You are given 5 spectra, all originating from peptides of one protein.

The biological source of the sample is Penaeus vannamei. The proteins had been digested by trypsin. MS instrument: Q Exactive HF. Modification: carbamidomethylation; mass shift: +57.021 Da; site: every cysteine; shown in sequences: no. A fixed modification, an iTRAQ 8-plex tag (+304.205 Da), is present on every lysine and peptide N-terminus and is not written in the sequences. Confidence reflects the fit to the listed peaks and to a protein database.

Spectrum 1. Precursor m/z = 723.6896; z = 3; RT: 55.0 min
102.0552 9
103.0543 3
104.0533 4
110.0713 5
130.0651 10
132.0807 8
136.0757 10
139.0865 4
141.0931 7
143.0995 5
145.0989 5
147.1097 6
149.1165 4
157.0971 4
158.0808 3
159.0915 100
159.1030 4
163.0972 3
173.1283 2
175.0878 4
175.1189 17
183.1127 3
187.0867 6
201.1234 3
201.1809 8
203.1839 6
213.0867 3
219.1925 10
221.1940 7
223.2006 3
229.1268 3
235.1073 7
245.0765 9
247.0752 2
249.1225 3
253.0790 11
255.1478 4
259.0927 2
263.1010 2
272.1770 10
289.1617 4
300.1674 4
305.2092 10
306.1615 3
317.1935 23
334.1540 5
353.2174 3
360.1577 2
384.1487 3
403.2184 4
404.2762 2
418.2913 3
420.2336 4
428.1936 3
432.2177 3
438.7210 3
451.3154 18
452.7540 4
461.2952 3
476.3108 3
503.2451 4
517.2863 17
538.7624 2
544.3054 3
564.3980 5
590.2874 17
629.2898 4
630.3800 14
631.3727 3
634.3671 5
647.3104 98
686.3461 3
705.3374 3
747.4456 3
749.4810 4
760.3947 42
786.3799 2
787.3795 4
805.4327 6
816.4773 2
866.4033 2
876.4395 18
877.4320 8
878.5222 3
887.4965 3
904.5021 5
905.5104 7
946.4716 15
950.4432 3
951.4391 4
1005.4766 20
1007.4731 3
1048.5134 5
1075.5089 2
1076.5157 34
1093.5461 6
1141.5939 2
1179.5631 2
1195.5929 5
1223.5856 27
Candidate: PDLMDEAFWIGGTDAAR (99%)
Marked peaks:
y1 +R	175.1189
y3 +AA	317.1935
y3++	159.1030
y4 +D	432.2177
y6 +GT	590.2874
y7 +G	647.3104
y8 +I	760.3947
y9 +W	946.4716
y10 +F	1093.5461
b2 +PD	517.2863
b3 +L	630.3800
b5 +MD	876.4395
b6 +E	1005.4766
b7 +A	1076.5157
b8 +F	1223.5856
y2-NH3	229.1268
y3-NH3	300.1674
y7-H2O	629.2898
y10-NH3++	538.7624
a8	1195.5929
internal DE	245.0765
internal MD	247.0752
internal FW-CO	306.1615
internal FW	334.1540
internal DLM	360.1577
immonium E	102.0552
immonium M	104.0533
immonium W	159.0915
whole tag	305.2092

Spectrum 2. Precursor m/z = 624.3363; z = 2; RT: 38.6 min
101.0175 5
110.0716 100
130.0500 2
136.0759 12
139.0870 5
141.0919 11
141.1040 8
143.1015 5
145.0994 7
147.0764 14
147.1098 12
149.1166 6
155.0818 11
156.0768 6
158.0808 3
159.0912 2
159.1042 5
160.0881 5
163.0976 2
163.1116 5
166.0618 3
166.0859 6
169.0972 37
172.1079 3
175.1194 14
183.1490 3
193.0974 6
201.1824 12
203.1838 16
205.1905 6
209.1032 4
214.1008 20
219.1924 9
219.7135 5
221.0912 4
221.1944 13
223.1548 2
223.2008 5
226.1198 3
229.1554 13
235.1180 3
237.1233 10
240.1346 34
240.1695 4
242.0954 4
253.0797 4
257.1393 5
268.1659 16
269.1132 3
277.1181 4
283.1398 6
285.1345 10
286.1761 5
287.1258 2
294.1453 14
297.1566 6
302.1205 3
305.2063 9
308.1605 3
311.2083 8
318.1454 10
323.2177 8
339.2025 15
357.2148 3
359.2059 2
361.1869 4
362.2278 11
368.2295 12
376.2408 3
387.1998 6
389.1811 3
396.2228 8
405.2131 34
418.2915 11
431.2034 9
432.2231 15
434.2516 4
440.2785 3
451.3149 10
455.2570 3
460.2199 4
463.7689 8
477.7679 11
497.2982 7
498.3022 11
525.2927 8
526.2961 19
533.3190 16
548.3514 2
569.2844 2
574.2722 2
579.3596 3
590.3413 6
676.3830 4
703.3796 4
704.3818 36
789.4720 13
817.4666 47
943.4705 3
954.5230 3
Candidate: LDGNLHFQ (99%)
Marked peaks:
y1 +Q	147.0764
y2 +F	294.1453
y3 +H	431.2034
b1 +L	418.2915
b2 +D	533.3190
b3 +G	590.3413
b4 +N	704.3818
b5 +L	817.4666
b6 +H	954.5230
b6++	477.7679
y1-NH3	130.0500
y2-NH3	277.1181
a5	789.4720
immonium H	110.0716

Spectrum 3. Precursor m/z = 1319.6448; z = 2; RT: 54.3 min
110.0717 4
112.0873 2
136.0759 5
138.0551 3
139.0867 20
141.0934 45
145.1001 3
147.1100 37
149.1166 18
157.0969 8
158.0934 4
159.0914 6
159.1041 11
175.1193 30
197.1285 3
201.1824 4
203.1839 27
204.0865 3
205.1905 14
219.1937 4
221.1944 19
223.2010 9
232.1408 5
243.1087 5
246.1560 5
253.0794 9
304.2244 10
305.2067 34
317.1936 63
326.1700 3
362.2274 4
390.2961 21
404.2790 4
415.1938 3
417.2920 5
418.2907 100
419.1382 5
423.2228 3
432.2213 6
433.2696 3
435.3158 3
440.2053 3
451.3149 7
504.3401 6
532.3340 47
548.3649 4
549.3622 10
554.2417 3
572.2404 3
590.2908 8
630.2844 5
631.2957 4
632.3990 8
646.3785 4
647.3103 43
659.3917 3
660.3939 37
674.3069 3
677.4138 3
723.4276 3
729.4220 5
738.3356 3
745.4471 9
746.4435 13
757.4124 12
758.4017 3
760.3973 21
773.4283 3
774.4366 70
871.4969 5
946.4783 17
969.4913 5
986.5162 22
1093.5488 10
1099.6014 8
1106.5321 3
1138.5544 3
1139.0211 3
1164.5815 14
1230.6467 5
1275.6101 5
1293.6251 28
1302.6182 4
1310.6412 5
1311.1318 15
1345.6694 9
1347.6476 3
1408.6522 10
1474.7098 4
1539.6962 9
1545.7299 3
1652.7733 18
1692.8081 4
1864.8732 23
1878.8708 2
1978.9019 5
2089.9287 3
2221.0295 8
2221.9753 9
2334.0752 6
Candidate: INQNPDLMDEAFWIGGTDAAR (99%)
Marked peaks:
y1 +R	175.1193
y2 +A	246.1560
y3 +A	317.1936
y4 +D	432.2213
y6 +GT	590.2908
y7 +G	647.3103
y8 +I	760.3973
y9 +W	946.4783
y10 +F	1093.5488
y11 +A	1164.5815
y12 +E	1293.6251
y13 +D	1408.6522
y14 +M	1539.6962
y15 +L	1652.7733
y17 +PD	1864.8732
y18 +N	1978.9019
y20 +NQ	2221.0295
b1 +I	418.2907
b2 +N	532.3340
b3 +Q	660.3939
b4 +N	774.4366
b5 +P	871.4969
b6 +D	986.5162
b7 +L	1099.6014
b8 +M	1230.6467
b9 +D	1345.6694
b10 +E	1474.7098
b11 +A	1545.7299
b12 +F	1692.8081
b13 +W	1878.8708
y1-NH3	158.0934
y4-NH3	415.1938
y7-NH3	630.2844
y12-H2O	1275.6101
y19-NH3	2089.9287
b4-NH3	757.4124
b6-NH3	969.4913
a1	390.2961
a2	504.3401
a3	632.3990
a4	746.4435
parent-H2O++	1310.6412
parent-NH3++	1311.1318
internal NQ	243.1087
internal PDL	326.1700
internal PDLMD	572.2404
immonium R-NH3	112.0873
immonium W	159.0914

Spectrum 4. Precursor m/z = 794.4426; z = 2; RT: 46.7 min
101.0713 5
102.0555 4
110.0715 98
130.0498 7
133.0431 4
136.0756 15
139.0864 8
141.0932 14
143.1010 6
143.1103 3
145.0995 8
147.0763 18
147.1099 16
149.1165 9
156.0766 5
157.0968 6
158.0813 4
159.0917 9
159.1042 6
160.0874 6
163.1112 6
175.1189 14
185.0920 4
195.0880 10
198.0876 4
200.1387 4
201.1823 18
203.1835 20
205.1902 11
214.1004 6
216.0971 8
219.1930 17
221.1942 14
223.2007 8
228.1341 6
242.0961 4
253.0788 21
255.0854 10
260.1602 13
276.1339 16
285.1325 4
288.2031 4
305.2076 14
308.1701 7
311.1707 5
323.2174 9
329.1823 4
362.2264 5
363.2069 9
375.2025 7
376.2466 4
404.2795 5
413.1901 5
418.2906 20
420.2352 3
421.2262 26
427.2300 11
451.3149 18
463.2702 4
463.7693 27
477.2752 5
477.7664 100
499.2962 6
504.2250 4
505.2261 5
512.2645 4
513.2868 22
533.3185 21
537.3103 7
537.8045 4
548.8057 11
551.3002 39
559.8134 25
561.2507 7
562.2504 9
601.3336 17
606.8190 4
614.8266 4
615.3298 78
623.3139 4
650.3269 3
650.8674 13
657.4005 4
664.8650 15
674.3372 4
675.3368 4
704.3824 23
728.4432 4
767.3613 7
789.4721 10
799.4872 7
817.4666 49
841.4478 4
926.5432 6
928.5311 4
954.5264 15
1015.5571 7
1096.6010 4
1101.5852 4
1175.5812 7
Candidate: LDGNLHFQVIQ (99%)
Marked peaks:
y1 +Q	147.0763
y2 +I	260.1602
b1 +L	418.2906
b2 +D	533.3185
b4 +GN	704.3824
b5 +L	817.4666
b6 +H	954.5264
b6++	477.7664
b7 +F	1101.5852
b7++	551.3002
b8++ +Q	615.3298
b9++ +V	664.8650
y1-NH3	130.0498
b8-NH3++	606.8190
a5	789.4721
internal NL-CO	200.1387
internal NL	228.1341
internal FQ	276.1339
internal HF	285.1325
internal FQV	375.2025
internal HFQ	413.1901
immonium Q	101.0713
immonium H	110.0715

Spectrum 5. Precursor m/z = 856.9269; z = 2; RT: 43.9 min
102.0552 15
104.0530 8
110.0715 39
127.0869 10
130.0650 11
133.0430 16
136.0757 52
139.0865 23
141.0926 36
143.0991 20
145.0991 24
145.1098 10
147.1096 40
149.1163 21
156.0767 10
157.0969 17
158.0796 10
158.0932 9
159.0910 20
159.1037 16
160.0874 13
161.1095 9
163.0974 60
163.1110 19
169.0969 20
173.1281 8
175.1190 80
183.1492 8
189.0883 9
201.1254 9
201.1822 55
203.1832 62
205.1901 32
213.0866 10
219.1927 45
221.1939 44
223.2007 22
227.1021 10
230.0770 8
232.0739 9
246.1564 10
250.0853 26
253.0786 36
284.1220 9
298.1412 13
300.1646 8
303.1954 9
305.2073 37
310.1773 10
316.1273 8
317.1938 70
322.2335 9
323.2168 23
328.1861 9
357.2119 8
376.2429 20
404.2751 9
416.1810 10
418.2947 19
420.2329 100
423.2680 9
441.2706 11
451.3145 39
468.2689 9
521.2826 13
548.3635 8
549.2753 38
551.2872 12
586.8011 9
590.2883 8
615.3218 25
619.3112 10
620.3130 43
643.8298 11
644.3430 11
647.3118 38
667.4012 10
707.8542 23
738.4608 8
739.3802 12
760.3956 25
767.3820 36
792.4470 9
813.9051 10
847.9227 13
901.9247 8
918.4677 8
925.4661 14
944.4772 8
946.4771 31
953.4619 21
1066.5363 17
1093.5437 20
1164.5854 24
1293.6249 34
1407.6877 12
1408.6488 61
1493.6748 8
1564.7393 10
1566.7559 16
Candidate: DEAFWIGGTDAAR (99%)
Marked peaks:
y1 +R	175.1190
y2 +A	246.1564
y3 +A	317.1938
y6 +GTD	590.2883
y7 +G	647.3118
y8 +I	760.3956
y9 +W	946.4771
y10 +F	1093.5437
y11 +A	1164.5854
y12 +E	1293.6249
b1 +D	420.2329
b2 +E	549.2753
b3 +A	620.3130
b4 +F	767.3820
b5 +W	953.4619
b6 +I	1066.5363
y1-NH3	158.0932
y3-NH3	300.1646
a2	521.2826
parent-H2O++	847.9227
immonium E	102.0552
immonium W	159.0910

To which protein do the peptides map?
C-type lectin-1 (E9LXE6).

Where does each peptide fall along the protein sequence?
LDGNLHFQ (66-73), LDGNLHFQVIQ (66-76), INQNPDLMDEAFWIGGTDAAR (78-98), PDLMDEAFWIGGTDAAR (82-98), DEAFWIGGTDAAR (86-98).

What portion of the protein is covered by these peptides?
21% of the sequence (32 out of 156 residues).